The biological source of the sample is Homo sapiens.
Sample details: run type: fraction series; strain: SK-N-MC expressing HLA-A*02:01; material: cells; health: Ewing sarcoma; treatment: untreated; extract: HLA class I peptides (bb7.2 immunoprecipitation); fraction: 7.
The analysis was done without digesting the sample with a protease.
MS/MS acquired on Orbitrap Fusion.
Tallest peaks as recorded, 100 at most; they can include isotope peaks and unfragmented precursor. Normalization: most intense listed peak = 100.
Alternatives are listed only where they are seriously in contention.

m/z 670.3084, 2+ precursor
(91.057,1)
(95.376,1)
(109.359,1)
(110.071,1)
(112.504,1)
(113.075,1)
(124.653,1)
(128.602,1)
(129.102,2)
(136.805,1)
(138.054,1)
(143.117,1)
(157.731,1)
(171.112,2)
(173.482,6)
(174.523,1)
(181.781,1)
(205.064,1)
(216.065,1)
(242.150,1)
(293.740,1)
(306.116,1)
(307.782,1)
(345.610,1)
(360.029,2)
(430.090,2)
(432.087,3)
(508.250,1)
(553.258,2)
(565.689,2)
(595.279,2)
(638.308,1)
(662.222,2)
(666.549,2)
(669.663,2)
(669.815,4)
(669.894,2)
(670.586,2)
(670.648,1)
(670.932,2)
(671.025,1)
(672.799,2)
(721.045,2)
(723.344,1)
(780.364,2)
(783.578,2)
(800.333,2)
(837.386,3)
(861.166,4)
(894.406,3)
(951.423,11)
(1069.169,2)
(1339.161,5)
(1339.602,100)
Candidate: GLAM(+15.99)GGGGGASFDRA
Match confidence: probable, 90%
Alternative assignments: none found
Mods: oxidation on M4 | Formula: C54H86N18O20S | Monoisotopic mass: 1338.5986 Da | Error: +2.7 ppm | Share of listed intensity explained: 65% | Bonds covered: 9 of 14 | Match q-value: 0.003 | Protein: Heterogeneous nuclear ribonucleoprotein M (HNRNPM, P52272) | Taxon: Homo sapiens | Precursor neutral mass: 1338.602 Da | Order not shown by the fragments: G1-L2, G9-A10, F12-A15
Interpreted peaks: 1339.602 p; 951.423 y(11); 837.386 y(9); 894.406 y(10); 171.112 b(2); 595.279 y(5); 780.364 y(8); 638.308 p-CH4SO 2+; 723.344 y(7); 508.250 y(4); 242.150 b(3); 143.117 a(2)